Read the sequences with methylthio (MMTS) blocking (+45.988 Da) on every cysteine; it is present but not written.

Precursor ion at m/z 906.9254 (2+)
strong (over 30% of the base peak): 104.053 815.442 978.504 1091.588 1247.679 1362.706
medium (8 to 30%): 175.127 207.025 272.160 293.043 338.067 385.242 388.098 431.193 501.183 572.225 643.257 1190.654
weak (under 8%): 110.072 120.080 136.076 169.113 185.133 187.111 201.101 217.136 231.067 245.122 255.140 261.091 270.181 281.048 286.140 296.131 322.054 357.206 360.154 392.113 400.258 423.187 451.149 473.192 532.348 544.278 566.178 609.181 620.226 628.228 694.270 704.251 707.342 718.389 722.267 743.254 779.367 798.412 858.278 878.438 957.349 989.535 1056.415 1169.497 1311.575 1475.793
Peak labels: 815.442: y7; 1091.588: y9; 978.504: y8; 1247.679: y11; 1362.706: y12; 104.053: Imm-M; 338.067: b3; 1190.654: y10; 207.025: b2; 431.193: int. PFGE; 544.278: int. PFGEI; 722.267: b7; 1475.793: y13; 451.149: b4; 120.080: Imm-F; 136.076: Imm-Y; 704.251: b7-H2O; 694.270: a7; 270.181: int. GVL; 286.140: int. LDG; 718.389: y6; 798.412: y7-NH3; 566.178: b5
Assignment: GCMLDGVLYPFGEIPR
P(correct): 0.99
PTMs: only the fixed ones
Theoretical neutral mass: 1811.8409 Da
Matched intensity: 65%
Backbone bonds with an ion: 9 of 15
Stretches of unproven order: G1-C2, F11-R16

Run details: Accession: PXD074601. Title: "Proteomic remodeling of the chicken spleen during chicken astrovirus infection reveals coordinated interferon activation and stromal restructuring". Taxonomy: Gallus gallus. Experimental condition: strain: specific-pathogen-free White Leghorn; material: spleen; time: 4 days post-infection. Digested with trypsin. The spectra were recorded on Q Exactive.